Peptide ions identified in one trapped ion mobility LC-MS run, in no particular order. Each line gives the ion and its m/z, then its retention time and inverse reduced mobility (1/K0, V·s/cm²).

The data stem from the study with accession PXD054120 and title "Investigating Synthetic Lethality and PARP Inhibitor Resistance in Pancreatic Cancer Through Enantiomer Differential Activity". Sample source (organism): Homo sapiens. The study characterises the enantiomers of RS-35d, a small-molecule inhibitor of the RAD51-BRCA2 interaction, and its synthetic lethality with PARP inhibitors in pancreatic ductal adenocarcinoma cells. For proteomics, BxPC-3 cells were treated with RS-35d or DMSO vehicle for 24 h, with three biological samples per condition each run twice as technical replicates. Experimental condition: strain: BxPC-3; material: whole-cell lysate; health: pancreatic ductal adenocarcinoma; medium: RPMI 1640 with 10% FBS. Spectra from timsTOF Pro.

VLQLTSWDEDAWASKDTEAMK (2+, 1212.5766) RT 41.5 min; 1/K0 = 1.306
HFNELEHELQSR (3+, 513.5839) RT 23.5 min; 1/K0 = 0.816
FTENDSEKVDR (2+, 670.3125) RT 14.1 min; 1/K0 = 0.939
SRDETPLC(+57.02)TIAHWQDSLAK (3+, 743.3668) RT 38.9 min; 1/K0 = 0.946
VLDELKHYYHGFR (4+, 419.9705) RT 30.5 min; 1/K0 = 0.743
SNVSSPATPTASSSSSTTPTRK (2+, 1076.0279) RT 15.7 min; 1/K0 = 1.177
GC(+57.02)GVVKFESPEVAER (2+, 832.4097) RT 26.4 min; 1/K0 = 1.048
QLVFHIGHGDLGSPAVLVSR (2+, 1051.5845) RT 38.8 min; 1/K0 = 1.230
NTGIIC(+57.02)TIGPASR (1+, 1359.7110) RT 29.7 min; 1/K0 = 1.242
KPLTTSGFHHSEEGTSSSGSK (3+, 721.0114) RT 12.1 min; 1/K0 = 0.887
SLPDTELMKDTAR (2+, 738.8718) RT 27.4 min; 1/K0 = 1.058
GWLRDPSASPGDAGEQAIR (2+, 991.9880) RT 29.2 min; 1/K0 = 1.147
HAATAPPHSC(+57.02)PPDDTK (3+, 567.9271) RT 11.9 min; 1/K0 = 0.865
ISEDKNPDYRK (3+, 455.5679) RT 7.8 min; 1/K0 = 0.753
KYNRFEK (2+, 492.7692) RT 9.5 min; 1/K0 = 0.815
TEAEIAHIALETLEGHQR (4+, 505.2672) RT 40.5 min; 1/K0 = 0.846
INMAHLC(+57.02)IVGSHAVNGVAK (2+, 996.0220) RT 29.9 min; 1/K0 = 1.236
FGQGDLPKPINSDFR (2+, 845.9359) RT 32.7 min; 1/K0 = 1.113
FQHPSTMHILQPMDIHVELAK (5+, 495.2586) RT 37.2 min; 1/K0 = 0.865
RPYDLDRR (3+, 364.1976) RT 12.5 min; 1/K0 = 0.702